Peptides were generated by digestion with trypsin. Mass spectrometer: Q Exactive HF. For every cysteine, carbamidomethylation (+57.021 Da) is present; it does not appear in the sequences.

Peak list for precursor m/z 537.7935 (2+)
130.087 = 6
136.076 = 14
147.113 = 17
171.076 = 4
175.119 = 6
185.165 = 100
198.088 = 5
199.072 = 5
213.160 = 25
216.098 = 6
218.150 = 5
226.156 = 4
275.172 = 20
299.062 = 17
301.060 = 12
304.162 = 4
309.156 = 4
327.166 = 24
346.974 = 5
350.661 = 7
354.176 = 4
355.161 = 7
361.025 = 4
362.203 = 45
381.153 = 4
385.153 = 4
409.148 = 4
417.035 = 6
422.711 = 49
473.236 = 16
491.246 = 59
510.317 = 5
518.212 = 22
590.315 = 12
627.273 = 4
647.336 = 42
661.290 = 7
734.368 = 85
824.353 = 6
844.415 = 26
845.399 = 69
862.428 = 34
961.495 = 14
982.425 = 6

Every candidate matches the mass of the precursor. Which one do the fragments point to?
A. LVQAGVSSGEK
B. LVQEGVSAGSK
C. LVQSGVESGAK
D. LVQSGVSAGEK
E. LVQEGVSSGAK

C, LVQSGVESGAK. A count of matched b and y ions gives 5 for A, 6 for B, 11 for C, 8 for D and 8 for E.

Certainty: 99%
Matched peaks:
147.113,y1
218.150,y2
275.172,y3
362.203,y4
491.246,y5
590.315,y6
647.336,y7
734.368,y8
862.428,y9
961.495,y10
213.160,b2
130.087,y1-NH3
473.236,y5-H2O
844.415,y9-H2O
845.399,y9-NH3
422.711,y9-H2O 2+
185.165,a2
198.088,internal QS-H2O
216.098,internal QS